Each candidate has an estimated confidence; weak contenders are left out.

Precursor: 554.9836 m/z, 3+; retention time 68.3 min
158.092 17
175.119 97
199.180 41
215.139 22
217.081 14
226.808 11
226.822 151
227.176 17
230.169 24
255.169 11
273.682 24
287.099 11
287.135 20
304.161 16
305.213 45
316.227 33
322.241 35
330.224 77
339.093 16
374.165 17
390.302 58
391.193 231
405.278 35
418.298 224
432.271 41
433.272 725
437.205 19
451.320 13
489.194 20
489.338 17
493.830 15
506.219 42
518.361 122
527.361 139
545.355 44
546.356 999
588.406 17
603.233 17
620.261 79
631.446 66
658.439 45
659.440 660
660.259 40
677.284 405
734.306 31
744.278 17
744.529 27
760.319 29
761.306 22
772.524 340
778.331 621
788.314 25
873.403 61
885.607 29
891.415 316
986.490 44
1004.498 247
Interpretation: [TMTpro]-QIILLTGNDSER (confidence 0.99)
Theoretical neutral mass: 1661.9273 Da
Precursor error: +1.0 ppm
Cleavages seen: 11 of 11
Stretches of unproven order: none
Peak annotations: y1-NH3+ 158.09 | y1+ 175.12 | int. II-CO 199.18 | int. LT 215.14 | int. SE 217.08 | int. II 227.18 | int. GND 287.10 | y2-NH3+ 287.14 | y2+ 304.16 | intact tag 305.21 | y3-NH3+ 374.17 | y3+ 391.19 | a1+ 405.28 | b1+ 433.27 | y8-H2O++ 437.21 | y4-NH3+ 489.19 | y4+ 506.22 | a2+ 518.36 | b2+ 546.36 | y5-NH3+ 603.23 | y5+ 620.26 | a3+ 631.45 | b3+ 659.44 | y6-NH3+ 660.26 | y6+ 677.28 | a4+ 744.53 | y7-H2O+ 760.32 | y7-NH3+ 761.31 | b4+ 772.52 | y7+ 778.33 | y8-H2O+ 873.40 | b5+ 885.61 | y8+ 891.42 | y9-H2O+ 986.49 | y9+ 1004.50

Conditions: The digestion used trypsin. MS/MS acquired on Orbitrap Fusion Lumos.